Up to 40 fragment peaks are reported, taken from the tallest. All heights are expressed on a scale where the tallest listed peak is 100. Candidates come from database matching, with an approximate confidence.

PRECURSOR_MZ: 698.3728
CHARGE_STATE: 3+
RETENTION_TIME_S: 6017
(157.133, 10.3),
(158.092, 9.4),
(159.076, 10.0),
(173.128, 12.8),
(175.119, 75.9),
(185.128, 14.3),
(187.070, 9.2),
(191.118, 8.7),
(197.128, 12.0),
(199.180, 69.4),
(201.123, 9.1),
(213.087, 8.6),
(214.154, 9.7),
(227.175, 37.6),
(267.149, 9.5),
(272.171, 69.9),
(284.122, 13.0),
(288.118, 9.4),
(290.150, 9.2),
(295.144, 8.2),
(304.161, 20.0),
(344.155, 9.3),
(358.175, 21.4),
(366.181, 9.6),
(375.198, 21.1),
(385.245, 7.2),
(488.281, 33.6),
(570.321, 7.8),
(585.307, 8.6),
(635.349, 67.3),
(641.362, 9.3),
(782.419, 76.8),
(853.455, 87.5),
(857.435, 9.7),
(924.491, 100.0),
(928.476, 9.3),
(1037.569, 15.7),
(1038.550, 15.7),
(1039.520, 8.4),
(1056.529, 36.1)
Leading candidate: LIASGQATDAQIAAFFIAER
Certainty: 0.99
Also possible: none found
Modified residues: none
Monoisotopic mass: 2092.0953 Da
Mass error: +0.6 ppm
Share of listed intensity explained: 82%
Bond coverage: 15 of 19
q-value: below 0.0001
Precursor neutral mass: 2092.097 Da
Order taken from the database: A3-S4, G5-Q6, T8-D9
Peak assignments: 175.119 = y1+; 304.161 = y2+; 375.198 = y3+; 488.281 = y4+; 635.349 = y5+; 782.419 = y6+; 853.455 = y7+; 924.491 = y8+; 1037.569 = y9+; 227.175 = b2+; 385.245 = b4+; 570.321 = b6+; 641.362 = b7+; 857.435 = b9+; 928.476 = b10+; 1056.529 = b11+; 158.092 = y1-NH3+; 358.175 = y3-NH3+; 199.180 = a2+; 157.133 = int. IA-CO; 159.076 = int. AS; 185.128 = int. IA; 187.070 = int. DA; 267.149 = int. FF-CO; 288.118 = int. ATD; 290.150 = int. AAF; 295.144 = int. FF; 344.155 = int. ASGQ; 366.181 = int. AFF

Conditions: Sample: Priestia megaterium NBRC 15308 = ATCC 14581. Sample details: strain: NBRC 15308 (ATCC 14581). The proteins had been digested by trypsin. The instrument used was Q Exactive.